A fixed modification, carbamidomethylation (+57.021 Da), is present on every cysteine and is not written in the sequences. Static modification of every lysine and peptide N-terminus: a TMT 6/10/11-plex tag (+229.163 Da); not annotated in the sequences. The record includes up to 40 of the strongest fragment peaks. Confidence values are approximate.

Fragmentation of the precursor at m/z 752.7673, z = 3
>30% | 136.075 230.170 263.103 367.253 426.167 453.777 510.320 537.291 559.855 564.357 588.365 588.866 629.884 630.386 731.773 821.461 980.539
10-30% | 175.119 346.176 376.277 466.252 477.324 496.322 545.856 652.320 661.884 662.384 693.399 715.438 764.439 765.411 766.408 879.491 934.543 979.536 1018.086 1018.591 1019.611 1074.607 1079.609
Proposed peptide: KEW[Trp->Kynurenin]LVGM[Oxidation]LGAESTK
Confidence: 90%
Formula: C92[13C]12H173N20[15N]3O29S
Calculated monoisotopic mass: 2255.2804 Da
Mass error: -0.1 ppm
Share of listed intensity explained: 39%
Order not fixed by the main ion series: K1-W3
Labelled peaks: 376.277: y1, 477.324: y2, 564.357: y3, 693.399: y4, 764.439: y5, 821.461: y6, 934.543: y7, 453.777: b3^2, 510.320: b4^2, 559.855: b5^2, 588.365: b6^2, 661.884: b7^2, 1074.607: y9-CH4SO, 230.170: tag ion, 588.866: b6^2 13C, 662.384: b7^2 13C

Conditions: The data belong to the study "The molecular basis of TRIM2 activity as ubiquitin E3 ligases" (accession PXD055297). Species listed for the study: Homo sapiens and Mus musculus. Sample details: method: TMT isobaric labelling, high pH reversed-phase fractionation, nanoLC-MS/MS DDA; fraction: fraction 7. Enzyme used for proteolysis: trypsin. Fragmented by HCD.